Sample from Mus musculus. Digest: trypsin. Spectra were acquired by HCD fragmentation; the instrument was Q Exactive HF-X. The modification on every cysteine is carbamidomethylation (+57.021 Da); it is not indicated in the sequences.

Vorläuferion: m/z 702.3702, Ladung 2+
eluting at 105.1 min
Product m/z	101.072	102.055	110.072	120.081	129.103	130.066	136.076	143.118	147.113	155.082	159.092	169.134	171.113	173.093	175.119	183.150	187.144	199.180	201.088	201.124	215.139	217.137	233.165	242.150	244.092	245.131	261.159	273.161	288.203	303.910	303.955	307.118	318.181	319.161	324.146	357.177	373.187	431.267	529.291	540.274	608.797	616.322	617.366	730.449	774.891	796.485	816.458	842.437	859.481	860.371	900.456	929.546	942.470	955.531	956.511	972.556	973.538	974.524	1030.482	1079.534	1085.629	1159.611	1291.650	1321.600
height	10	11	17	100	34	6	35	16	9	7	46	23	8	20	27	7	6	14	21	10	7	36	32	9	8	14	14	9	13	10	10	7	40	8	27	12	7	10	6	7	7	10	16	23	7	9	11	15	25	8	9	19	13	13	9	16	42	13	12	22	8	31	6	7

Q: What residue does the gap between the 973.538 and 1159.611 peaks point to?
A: The interval measures 186.073 and matches tryptophan (W), residue mass 186.079.

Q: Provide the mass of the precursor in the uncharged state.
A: By the relation M = (m/z − 1.00728) × 2, M is 1402.726 Da.

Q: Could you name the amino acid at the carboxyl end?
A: R, that is, arginine.

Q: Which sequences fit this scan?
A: {"IMWNELETLVR": "99%"}

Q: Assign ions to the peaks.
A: y1 at 175.119 | y5 at 617.366 | y6 at 730.449 | y7 at 859.481 | y8 at 973.538 | y9 at 1159.611 | b2 at 245.131 | y8-H2O at 955.531 | y8-NH3 at 956.511 | a2 at 217.137 | int(NEL) at 357.177 | immonium E at 102.055 | immonium W at 159.092